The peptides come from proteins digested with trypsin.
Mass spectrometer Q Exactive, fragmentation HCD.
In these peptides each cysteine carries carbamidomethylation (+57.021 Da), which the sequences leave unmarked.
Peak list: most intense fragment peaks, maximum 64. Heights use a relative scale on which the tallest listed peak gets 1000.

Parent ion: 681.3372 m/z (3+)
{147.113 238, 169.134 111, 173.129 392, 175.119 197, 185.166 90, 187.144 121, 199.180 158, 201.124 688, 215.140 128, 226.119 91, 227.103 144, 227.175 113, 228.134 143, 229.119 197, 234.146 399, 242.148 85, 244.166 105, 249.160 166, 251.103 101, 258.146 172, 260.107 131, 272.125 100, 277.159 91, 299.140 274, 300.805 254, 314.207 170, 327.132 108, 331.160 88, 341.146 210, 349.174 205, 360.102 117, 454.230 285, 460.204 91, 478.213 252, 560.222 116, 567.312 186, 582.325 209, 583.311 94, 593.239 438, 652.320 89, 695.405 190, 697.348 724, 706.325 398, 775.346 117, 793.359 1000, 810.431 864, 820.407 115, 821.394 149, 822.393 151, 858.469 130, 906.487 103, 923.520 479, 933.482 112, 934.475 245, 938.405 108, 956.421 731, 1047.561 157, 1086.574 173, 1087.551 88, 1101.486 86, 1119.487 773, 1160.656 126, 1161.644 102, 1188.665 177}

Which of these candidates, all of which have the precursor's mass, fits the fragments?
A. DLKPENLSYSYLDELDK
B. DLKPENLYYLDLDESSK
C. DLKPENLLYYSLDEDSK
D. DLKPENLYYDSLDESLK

Pick C, DLKPENLLYYSLDEDSK.

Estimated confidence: very strong, 99%
Matched peaks:
147.113,y1 +K
234.146,y2 +S
349.174,y3 +D
478.213,y4 +E
593.239,y5 +D
706.325,y6 +L
793.359,y7 +S
956.421,y8 +Y
1119.487,y9 +Y
229.119,b2 +DL
583.311,b5 +KPE
697.348,b6 +N
810.431,b7 +L
923.520,b8 +L
1086.574,b9 +Y
331.160,y3-H2O
460.204,y4-H2O
775.346,y7-H2O
938.405,y8-H2O
1101.486,y9-H2O
906.487,b8-NH3
201.124,a2
199.180,LL-CO internal
227.103,PE internal
227.175,LL internal
228.134,NL internal
251.103,YS internal
299.140,YY-CO internal
327.132,YY internal
341.146,PEN internal
360.102,DED internal
454.230,PENL internal
567.312,PENLL internal